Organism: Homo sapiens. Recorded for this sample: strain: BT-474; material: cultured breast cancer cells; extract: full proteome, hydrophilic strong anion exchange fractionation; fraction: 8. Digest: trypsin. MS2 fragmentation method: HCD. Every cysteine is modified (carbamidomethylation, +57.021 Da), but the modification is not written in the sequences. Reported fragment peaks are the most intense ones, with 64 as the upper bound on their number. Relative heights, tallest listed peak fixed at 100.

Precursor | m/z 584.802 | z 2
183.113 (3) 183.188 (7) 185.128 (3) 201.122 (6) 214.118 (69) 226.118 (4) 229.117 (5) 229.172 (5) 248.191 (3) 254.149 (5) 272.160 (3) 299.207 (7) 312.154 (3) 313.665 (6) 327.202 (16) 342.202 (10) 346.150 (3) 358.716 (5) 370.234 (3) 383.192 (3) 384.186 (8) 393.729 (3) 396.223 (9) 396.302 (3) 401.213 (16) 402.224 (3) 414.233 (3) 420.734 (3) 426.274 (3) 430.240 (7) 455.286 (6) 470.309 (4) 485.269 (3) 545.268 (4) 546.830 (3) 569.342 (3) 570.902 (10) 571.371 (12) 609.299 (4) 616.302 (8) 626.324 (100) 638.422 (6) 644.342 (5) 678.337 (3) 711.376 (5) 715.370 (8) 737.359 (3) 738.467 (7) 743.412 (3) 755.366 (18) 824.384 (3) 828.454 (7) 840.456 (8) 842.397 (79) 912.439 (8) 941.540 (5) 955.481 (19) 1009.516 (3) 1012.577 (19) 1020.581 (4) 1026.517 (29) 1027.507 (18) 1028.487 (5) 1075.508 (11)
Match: (carb)-VALSEPQPER
Chance of being right: 99%
Modifications: carbamylation on the N-terminus; Chemical formula: C49H81N15O18; Calculated mass: 1167.5884 Da; Intensity explained: 63%; Cleavages seen: 6 of 9; Taxon: Homo sapiens; Neutral mass: 1167.589 Da; Residues whose order the peaks leave open: P6-Q7, P8-R10
Labelled peaks: 183.113 (int(LS-18)); 185.128 (int(AL)); 201.122 (int(LS)); 214.118 (b2); 226.118 (int(PQ)); 254.149 (int(ALS-18)); 272.160 (int(ALS)); 299.207 (a3); 313.665 (y5(2+)); 327.202 (b3); 384.186 (y3-17); 396.223 (b4-18); 401.213 (y3); 414.233 (b4); 609.299 (y5-17); 626.324 (y5); 737.359 (y6-18); 755.366 (y6); 824.384 (y7-18); 842.397 (y7); 955.481 (y8); 1026.517 (y9)